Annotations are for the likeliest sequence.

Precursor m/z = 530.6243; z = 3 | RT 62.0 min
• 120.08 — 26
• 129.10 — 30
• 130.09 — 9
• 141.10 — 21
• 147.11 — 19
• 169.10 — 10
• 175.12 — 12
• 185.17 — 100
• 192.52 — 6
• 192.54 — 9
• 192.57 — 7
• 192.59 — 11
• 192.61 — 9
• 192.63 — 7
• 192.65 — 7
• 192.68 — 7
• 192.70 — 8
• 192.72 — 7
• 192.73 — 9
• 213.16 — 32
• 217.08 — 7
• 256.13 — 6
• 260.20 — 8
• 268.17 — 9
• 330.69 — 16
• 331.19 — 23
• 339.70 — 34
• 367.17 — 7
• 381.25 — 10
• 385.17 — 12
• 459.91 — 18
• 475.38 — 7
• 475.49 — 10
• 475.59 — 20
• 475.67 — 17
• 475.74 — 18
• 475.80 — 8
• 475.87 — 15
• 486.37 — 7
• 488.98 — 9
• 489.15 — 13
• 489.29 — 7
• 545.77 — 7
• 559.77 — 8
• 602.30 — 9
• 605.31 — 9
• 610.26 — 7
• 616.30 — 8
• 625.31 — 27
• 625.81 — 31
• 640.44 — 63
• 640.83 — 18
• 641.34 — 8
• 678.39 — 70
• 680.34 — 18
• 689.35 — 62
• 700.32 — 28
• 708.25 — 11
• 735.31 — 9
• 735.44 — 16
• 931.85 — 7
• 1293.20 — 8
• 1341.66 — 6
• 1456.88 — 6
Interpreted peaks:
147.11: y1
260.20: y2
486.37: y4
640.44: y6
605.31: y11(2+)
640.83: y12(2+)
689.35: y13(2+)
459.91: y13(3+)
213.16: b2
381.25: b4
129.10: y1-H2O
130.09: y1-NH3
680.34: y13-H2O(2+)
185.17: a2
256.13: int. PAS
268.17: int. PGL
Sequences that fit: {"VLPASELSDPGLLLK with a calcium ion in place of two protons (+37.947 Da) (unlocalised)": "fairly high, 90%"}
From protein: Protein SLX4IP (SLX4IP, Q5VYV7) | Neutral mass: 1588.851 Da

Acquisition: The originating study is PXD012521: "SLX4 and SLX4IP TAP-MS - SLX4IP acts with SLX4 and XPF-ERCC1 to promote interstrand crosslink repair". Species sampled: Homo sapiens. Recorded for this sample: strain: HEK293T; material: cells; genotype: stable expression of C-terminal SFB-tagged SLX4IP; treatment: mitomycin C; dose: 100 ng/ml; time: 24 h; extract: tandem affinity purification (streptavidin and S-protein beads). Proteins were cut into peptides with trypsin. Instrument: Q Exactive, HCD.